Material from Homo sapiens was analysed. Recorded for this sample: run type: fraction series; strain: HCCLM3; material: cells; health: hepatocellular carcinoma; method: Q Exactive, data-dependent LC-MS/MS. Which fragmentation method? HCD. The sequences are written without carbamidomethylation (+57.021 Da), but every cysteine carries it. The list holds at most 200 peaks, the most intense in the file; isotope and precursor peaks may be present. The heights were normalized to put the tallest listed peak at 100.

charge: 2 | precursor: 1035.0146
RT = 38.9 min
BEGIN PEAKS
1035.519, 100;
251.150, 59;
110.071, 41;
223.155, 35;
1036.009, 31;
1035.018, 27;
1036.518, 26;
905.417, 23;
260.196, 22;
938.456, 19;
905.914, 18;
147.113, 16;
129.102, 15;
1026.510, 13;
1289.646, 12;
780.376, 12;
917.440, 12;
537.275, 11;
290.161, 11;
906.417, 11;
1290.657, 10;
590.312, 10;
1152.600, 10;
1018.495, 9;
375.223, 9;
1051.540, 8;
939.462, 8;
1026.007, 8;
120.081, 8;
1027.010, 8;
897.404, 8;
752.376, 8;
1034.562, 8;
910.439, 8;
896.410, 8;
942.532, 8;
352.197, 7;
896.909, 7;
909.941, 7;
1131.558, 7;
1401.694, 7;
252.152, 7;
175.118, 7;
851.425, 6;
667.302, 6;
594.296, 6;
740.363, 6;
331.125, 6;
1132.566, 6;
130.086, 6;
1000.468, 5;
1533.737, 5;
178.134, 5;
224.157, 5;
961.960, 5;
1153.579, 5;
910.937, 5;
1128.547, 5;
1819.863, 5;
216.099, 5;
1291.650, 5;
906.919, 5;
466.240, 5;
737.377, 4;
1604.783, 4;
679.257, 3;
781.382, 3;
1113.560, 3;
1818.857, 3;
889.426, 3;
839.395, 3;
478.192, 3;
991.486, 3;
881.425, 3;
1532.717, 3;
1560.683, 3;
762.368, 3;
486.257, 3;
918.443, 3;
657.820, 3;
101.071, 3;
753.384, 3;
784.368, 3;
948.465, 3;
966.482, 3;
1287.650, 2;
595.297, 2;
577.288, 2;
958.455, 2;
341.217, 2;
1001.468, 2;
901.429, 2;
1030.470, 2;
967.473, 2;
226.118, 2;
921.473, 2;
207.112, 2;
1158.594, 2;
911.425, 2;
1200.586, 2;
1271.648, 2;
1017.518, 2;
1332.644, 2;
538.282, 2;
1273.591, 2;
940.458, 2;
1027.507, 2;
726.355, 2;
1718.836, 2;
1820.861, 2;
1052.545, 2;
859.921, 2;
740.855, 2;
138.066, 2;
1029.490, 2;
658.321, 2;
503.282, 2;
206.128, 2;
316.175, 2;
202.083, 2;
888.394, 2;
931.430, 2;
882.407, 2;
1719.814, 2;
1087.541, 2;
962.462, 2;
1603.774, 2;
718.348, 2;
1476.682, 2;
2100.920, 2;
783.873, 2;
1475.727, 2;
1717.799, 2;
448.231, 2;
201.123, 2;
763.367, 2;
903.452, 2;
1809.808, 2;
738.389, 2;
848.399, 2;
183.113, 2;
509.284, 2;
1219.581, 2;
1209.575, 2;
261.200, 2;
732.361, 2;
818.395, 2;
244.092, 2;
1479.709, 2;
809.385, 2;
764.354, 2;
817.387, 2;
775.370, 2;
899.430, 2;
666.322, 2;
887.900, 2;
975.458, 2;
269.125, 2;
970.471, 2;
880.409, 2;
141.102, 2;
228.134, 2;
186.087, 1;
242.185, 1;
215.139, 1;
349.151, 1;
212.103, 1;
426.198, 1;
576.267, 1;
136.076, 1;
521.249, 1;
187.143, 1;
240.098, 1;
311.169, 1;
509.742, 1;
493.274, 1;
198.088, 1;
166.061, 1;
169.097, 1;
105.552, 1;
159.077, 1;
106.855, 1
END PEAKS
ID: HLTNAGWHTISNFSQDIK (99%)
Share of listed intensity explained: 63%; Bonds covered: 17 of 17; Protein: Plastin-1 (PLS1, Q14651); Species: Homo sapiens; Order taken from the database: none
Fragment matches: 147.113 [y1]; 260.196 [y2]; 375.223 [y3]; 503.282 [y4]; 590.312 [y5]; 737.377 [y6]; 851.425 [y7]; 938.456 [y8]; 1051.540 [y9]; 1289.646 [y11]; 1475.727 [y12]; 1603.774 [y14]; 1818.857 [y16]; 909.941 [y16++]; 966.482 [y17++]; 251.150 [b2]; 352.197 [b3]; 466.240 [b4]; 537.275 [b5]; 594.296 [b6]; 780.376 [b7]; 917.440 [b8]; 509.742 [b9++]; 1131.558 [b10]; 1332.644 [b12]; 1479.709 [b13]; 740.363 [b13++]; 783.873 [b14++]; 905.417 [b16++]; 961.960 [b17++]; 129.102 [y1-H2O]; 130.086 [y1-NH3]; 242.185 [y2-H2O]; 486.257 [y4-NH3]; 901.429 [y16-NH3++]; 448.231 [b4-H2O]; 762.368 [b7-H2O]; 899.430 [b8-H2O]; 1000.468 [b9-H2O]; 1113.560 [b10-H2O]; 1200.586 [b11-H2O]; 657.820 [b12-H2O++]; 839.395 [b15-NH3++]; 896.410 [b16-H2O++]; 223.155 [a2]; 509.284 [a5]; 1026.007 [parent-H2O++]; 1035.018 [parent++]; 183.113 [int. IS-H2O]; 186.087 [int. NA]; 187.143 [int. LT-CO]; 198.088 [int. TN-H2O]; 201.123 [int. IS]; 202.083 [int. SN]; 215.139 [int. LT]; 216.099 [int. TN]; 244.092 [int. QD]; 331.125 [int. SQD]; 349.151 [int. SNF]; 478.192 [int. FSQD]; 101.071 [Imm-Q]; 110.071 [Imm-H]; 120.081 [Imm-F]; 224.157 [a2 iso1]; 252.152 [b2 iso1]; 261.200 [y2 iso1]; 538.282 [b5 iso1]; 595.297 [b6 iso1]; 658.321 [b12-H2O++ iso1]; 763.367 [b7-H2O iso1]; 781.382 [b7 iso1]; 784.368 [b14++ iso1]; 896.909 [b16-H2O++ iso1]; 897.404 [b16-H2O++ iso2]; 905.914 [b16++ iso1]; 906.417 [b16++ iso2]; 906.919 [b16++ iso3]; 910.439 [y16++ iso1]; 910.937 [y16++ iso2]; 918.443 [b8 iso1]; 939.462 [y8 iso1]; 940.458 [y8 iso2]; 962.462 [b17++ iso1]; 1001.468 [b9-H2O iso1]; 1026.510 [parent-H2O++ iso1]; 1027.010 [parent-H2O++ iso2]; 1027.507 [parent-H2O++ iso3]; 1052.545 [y9 iso1]; 1132.566 [b10 iso1]; 1290.657 [y11 iso1]; 1291.650 [y11 iso2]; 1819.863 [y16 iso1]; 1820.861 [y16 iso2]